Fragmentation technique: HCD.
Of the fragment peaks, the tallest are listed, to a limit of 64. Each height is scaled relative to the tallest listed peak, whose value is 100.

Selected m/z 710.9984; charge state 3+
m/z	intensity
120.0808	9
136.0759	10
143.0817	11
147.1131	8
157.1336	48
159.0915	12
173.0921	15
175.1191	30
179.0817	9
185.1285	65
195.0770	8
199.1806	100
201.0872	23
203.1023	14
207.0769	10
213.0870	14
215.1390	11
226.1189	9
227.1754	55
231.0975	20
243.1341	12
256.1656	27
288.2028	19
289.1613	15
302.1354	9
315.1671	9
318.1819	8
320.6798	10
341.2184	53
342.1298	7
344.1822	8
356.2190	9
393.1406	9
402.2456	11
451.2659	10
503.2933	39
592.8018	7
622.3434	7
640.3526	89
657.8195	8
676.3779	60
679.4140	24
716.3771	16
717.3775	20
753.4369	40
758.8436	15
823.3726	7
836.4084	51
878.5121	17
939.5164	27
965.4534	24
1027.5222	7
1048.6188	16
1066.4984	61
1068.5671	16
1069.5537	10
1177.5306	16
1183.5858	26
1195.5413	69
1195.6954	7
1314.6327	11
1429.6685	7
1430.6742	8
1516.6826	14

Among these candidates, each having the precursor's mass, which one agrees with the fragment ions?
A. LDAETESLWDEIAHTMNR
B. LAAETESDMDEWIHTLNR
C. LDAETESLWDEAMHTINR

Pick B, LAAETESDMDEWIHTLNR.

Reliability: 99%
Peaks accounted for: 175.1191 y1, 289.1613 y2, 402.2456 y3, 503.2933 y4, 640.3526 y5, 320.6798 y5++, 753.4369 y6, 939.5164 y7, 1068.5671 y8, 1183.5858 y9, 1314.6327 y10, 657.8195 y10++, 1516.6826 y12, 758.8436 y12++, 823.3726 y13++, 185.1285 b2, 256.1656 b3, 622.3434 y5-H2O, 157.1336 a2, 302.1354 int. AET, 159.0915 imm. W